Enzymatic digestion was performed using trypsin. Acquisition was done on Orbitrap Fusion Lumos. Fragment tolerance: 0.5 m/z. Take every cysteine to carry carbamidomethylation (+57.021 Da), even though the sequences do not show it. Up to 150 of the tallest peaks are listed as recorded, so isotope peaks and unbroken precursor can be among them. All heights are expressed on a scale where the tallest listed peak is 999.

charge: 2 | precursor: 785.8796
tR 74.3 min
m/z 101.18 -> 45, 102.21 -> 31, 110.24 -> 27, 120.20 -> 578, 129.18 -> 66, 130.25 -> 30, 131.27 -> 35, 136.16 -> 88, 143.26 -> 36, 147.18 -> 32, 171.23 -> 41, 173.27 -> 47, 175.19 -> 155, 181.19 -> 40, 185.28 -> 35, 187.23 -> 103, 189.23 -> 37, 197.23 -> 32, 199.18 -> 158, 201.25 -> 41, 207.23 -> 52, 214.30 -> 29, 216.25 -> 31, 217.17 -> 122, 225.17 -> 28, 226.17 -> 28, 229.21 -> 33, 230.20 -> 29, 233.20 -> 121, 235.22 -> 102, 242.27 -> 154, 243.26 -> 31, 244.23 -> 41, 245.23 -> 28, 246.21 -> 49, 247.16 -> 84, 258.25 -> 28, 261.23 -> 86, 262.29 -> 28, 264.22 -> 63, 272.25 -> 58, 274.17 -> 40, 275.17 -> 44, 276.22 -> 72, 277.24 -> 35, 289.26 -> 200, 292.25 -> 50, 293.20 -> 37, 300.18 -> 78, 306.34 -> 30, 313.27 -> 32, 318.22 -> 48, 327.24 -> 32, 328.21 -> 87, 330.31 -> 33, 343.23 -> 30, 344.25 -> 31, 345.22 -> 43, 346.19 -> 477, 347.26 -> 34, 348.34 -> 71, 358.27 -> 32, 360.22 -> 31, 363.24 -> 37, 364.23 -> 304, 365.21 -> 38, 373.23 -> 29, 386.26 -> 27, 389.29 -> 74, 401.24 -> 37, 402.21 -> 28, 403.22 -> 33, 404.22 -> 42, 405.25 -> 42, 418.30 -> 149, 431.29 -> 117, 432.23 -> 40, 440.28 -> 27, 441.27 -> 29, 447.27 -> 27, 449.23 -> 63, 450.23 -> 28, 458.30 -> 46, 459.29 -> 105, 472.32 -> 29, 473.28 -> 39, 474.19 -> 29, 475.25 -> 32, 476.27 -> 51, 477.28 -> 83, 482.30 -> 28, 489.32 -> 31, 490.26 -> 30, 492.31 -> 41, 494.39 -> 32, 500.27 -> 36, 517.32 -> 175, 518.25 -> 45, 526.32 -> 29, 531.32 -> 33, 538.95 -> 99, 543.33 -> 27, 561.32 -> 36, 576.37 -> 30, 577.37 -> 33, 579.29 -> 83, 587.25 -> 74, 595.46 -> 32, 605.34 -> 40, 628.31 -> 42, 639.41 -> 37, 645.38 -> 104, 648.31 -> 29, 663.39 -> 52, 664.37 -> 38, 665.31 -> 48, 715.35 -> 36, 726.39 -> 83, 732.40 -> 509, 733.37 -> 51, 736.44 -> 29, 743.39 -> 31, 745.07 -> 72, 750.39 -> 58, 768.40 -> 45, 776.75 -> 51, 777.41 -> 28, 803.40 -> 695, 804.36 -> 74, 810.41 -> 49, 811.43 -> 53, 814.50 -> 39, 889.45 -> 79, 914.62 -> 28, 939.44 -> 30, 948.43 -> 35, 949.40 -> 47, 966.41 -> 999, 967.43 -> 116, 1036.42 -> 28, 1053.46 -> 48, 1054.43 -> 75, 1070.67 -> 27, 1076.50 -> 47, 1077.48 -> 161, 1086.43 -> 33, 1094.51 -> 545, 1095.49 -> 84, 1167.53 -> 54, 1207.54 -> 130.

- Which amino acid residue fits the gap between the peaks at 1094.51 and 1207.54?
  It works out to 113.03, which fits leucine or isoleucine (L/I) (residue mass 113.08).

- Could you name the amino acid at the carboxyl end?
  Arginine [R].

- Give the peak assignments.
  966.41 is y8; 803.40 is y7; 120.20 is imm(F); 1094.51 is y9; 732.40 is y6; 346.19 is b3-H2O; 364.23 is b3; 289.26 is y2; 517.32 is y4; 1077.48 is y9-NH3; 199.18 is b2-H2O; 175.19 is y1; 418.30 is y3; 1207.54 is y10; 217.17 is b2; 967.43 is y8 isotope; 459.29 is b4-H2O; 645.38 is y5; 538.95 is y9-H2O²⁺; 136.16 is imm(Y); 1095.49 is y9 isotope; 477.28 is b4; 804.36 is y7 isotope; 750.39 is b6-H2O; 733.37 is y6 isotope; 518.25 is y4 isotope; 768.40 is b6; 628.31 is y5-NH3; 605.34 is b5; 365.21 is b3 isotope; 401.24 is y3-NH3; 189.23 is a2; 715.35 is y6-NH3; 500.27 is y4-NH3; 577.37 is a5

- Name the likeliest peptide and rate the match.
  ESFLQYASQVENR
Probability: 0.99
Could also be: -

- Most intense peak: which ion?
  The peak at m/z 966.41 comes from y8, that is, the last 8 residues (YASQVENR), charge 1+.

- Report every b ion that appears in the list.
  b2, b3, b4, b5 and b6.

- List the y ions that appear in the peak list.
  y1, y2, y3, y4, y5, y6, y7, y8, y9 and y10.

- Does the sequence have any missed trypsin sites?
  The peptide contains none.